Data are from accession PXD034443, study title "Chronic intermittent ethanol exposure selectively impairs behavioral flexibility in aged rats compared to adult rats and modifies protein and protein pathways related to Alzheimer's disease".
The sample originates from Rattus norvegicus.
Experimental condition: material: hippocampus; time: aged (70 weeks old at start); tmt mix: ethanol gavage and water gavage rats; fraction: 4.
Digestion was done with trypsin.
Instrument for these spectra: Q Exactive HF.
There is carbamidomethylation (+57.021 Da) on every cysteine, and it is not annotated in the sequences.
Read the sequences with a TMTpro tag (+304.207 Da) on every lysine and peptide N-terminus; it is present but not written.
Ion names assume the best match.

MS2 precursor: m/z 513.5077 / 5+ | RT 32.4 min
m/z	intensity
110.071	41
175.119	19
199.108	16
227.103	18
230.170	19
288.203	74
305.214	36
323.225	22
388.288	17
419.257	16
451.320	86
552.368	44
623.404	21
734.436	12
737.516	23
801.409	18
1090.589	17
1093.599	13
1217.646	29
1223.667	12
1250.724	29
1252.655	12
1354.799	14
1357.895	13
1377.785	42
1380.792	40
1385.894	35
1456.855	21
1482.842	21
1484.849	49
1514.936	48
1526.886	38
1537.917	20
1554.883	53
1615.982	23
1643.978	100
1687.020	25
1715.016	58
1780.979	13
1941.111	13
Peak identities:
ion	m/z
y1 +K	451.320
y2 +T	552.368
y3 +A	623.404
b1 +K	737.516
b4 +ESK	1385.894
b5 +E	1514.936
b6 +E	1643.978
b7 +A	1715.016
b9 +PE	1941.111
y4-H2O	734.436
a4	1357.895
a6	1615.982
a7	1687.020
cleaved tag	305.214
Peptide: KESKEEAPEATK
Estimated probability: 0.99
Modified residues: only the fixed ones
Molecular formula: C88[13C]28H195N19[15N]8O35
Error: +0.4 ppm
Intensity explained: 44%
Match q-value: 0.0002
Order not shown by the fragments: E2-K4, P8-E9